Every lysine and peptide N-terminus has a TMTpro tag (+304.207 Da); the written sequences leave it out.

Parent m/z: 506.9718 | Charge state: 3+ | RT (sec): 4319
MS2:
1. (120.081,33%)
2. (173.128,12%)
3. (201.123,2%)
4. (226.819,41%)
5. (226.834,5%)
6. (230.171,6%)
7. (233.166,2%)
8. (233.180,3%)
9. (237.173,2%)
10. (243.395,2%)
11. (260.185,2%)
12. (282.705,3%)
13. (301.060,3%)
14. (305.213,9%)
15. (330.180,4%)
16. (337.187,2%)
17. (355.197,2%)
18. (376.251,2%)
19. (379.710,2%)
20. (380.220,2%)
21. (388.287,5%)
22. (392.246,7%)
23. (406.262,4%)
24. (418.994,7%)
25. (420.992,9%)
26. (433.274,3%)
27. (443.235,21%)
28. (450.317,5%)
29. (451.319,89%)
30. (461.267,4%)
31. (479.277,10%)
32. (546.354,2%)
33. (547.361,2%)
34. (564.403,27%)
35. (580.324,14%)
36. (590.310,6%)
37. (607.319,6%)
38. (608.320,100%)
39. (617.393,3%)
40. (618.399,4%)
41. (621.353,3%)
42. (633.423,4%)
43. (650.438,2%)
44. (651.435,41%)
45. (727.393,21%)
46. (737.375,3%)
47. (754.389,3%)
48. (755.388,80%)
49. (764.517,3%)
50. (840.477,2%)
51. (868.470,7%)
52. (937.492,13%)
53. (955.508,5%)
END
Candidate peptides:
- SSEFLSLK	99%
Modified residues: only the fixed ones
Bonds covered: 7 of 7
Protein: Ribonuclease P protein component (rnpA, Q6MGL2)
Protein positions: 12-19
Organism: Bdellovibrio bacteriovorus
Matched peaks: immonium F at 120.081, int LS-CO at 173.128, int LS at 201.123, y2++ at 282.705, intact tag at 305.213, b1 at 392.246, y1 at 451.319, b2-H2O at 461.267, b2 at 479.277, y2 at 564.403, a3 at 580.324, b3-H2O at 590.310, b3 at 608.320, y3-H2O at 633.423, y3 at 651.435, a4 at 727.393, b4-H2O at 737.375, b4 at 755.388, y4 at 764.517, a5 at 840.477, b5 at 868.470, b6-H2O at 937.492, b6 at 955.508

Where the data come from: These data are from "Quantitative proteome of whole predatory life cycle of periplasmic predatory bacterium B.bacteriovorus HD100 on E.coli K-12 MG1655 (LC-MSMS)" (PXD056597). The sample was obtained from Bdellovibrio bacteriovorus HD100. Sample details: strain: HD100 and K-12 MG1655; material: cell pellet; genotype: wild type; medium: Ca/HEPES buffer. The protein sample was treated with trypsin for digestion. Recorded on Orbitrap Fusion Lumos.